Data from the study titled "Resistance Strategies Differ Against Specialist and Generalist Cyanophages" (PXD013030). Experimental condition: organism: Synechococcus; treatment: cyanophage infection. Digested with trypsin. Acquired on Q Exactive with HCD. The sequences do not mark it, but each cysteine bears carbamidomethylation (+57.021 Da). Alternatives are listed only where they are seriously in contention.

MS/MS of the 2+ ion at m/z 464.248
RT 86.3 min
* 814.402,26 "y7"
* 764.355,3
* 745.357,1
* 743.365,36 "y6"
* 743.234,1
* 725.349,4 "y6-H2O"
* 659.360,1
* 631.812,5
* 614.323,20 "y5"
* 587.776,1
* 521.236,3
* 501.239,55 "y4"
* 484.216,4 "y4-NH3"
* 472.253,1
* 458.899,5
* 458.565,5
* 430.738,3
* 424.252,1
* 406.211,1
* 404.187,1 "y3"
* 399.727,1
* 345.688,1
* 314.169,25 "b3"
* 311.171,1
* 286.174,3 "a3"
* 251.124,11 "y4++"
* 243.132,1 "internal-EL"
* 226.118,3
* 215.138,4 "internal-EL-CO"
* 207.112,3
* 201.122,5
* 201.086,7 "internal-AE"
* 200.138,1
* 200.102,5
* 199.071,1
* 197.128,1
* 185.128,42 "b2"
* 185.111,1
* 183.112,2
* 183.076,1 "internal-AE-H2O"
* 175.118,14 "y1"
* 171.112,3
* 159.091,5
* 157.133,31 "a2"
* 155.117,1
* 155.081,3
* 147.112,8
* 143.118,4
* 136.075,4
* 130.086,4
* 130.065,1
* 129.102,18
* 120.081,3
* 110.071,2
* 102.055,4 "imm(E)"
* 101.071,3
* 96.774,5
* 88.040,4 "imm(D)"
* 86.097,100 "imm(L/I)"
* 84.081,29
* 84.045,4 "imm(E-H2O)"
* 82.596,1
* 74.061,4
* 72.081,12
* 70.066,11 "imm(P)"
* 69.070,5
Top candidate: IAELPNDR, probability 0.99
Modified residues: none
Formula: C39H66N12O14
Share of listed intensity explained: 70%
Bonds covered: 6 of 7
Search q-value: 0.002
Observed mass: 926.481 Da
Order taken from the database: N6-D7